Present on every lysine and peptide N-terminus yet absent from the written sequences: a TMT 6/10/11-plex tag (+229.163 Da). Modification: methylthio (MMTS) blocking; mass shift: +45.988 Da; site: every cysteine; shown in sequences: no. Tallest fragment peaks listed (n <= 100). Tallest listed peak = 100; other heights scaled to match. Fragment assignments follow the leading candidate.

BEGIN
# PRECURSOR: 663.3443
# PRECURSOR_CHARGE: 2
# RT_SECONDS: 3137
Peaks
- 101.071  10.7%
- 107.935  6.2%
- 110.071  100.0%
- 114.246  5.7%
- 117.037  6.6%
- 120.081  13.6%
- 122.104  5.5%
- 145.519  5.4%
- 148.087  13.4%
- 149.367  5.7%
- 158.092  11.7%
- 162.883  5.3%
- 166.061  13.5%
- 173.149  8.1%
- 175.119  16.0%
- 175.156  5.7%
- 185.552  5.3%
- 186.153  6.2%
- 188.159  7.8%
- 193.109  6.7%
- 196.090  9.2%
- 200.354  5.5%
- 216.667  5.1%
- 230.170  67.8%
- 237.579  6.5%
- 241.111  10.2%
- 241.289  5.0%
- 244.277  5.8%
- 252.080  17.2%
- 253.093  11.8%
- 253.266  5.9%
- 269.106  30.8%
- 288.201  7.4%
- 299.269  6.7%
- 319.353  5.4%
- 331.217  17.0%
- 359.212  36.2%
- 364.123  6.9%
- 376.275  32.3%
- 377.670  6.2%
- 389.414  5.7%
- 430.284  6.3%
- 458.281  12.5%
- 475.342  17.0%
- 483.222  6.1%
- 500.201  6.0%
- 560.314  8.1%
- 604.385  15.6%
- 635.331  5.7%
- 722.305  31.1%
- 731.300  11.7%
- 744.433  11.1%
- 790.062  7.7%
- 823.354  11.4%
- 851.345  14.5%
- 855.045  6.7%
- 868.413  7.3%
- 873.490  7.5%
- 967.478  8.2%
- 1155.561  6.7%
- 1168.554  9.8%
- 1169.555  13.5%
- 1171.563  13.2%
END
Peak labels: y1 +K at 376.275 | y2 +V at 475.342 | y3 +E at 604.385 | y5 +CD at 868.413 | y6 +V at 967.478 | b1 +E at 359.212 | b2 +V at 458.281 | b4 +CD at 722.305 | b5 +E at 851.345 | a1 at 331.217 | a2 at 430.284 | a5 at 823.354 | tag ion at 230.170
Hits: {"EVCDEVK": 0.95}
PTMs: only the fixed ones; Calculated monoisotopic mass: 1324.6773 Da; Matched intensity: 35%

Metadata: The specimen is from Oryctolagus cuniculus. LV myocardium lysed in SDC/urea, TCEP/MMTS, acetone precipitation, Lys-C/trypsin digestion, TMT 10-plex labelling and pooling, high-pH reversed-phase fractionation, microflow (HALO C18, 1 mm) or nanoflow LC on Q Exactive Plus, positive mode MS2. Recorded for this sample: strain: New Zealand White; material: left ventricular myocardium; tmt channels: daunorubicin-treated and saline control, 3 animals each. The digesting enzyme was trypsin. Fragmentation used: HCD.